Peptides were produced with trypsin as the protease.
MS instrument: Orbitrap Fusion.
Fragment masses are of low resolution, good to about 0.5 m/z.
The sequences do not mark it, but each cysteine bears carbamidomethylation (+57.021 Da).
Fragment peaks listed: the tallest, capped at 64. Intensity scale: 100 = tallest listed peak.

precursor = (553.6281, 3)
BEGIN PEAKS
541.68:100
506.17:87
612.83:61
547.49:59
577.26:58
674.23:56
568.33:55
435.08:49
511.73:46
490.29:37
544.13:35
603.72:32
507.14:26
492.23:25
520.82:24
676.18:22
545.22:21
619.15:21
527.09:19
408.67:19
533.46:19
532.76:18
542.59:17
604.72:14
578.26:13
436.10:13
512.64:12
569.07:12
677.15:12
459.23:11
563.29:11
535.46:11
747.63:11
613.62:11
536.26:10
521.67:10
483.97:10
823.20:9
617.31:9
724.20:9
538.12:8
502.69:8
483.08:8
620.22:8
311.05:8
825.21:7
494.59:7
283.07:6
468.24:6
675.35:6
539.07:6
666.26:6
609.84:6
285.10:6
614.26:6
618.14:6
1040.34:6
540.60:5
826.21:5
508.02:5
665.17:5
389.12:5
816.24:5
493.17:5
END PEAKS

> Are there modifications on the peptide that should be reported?
None.

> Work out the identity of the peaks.
| m/z | ion |
|---|---|
| 435.08 | y3 |
| 506.17 | y4 |
| 619.15 | y5 |
| 676.18 | y6 |
| 389.12 | y7^2 |
| 468.24 | y9^2 |
| 724.20 | b7 |
| 825.21 | b8 |
| 492.23 | b10^2 |
| 1040.34 | b11 |
| 520.82 | b11^2 |
| 577.26 | b12^2 |
| 612.83 | b13^2 |
| 459.23 | y9-H2O^2 |
| 494.59 | y10-H2O^2 |
| 609.84 | y12-H2O^2 |
| 666.26 | y13-H2O^2 |
| 483.08 | b10-H2O^2 |
| 511.73 | b11-H2O^2 |
| 568.33 | b12-H2O^2 |
| 603.72 | b13-H2O^2 |
| 547.49 | prec-H2O^3 |
| 436.10 | y3 M+1 |
| 507.14 | y4 M+1 |
| 620.22 | y5 M+1 |
| 677.15 | y6 M+1 |

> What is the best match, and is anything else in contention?
ATHIMVATGTGIAPYR
Probability: 99%

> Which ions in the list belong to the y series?
y3, y4, y5, y6, y7 and y9.

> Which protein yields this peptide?
Ferredoxin--NADP reductase, chloroplastic (KP509_14G009300, A0A8T2T7T7), residues 230 to 245; the same sequence is also encoded elsewhere (other genes: 2).

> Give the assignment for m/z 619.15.
m/z: 619.15 | Ion: y5 | Description: the last 5 residues (IAPYR), charge 1+

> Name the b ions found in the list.
b7, b8, b10, b11, b12 and b13.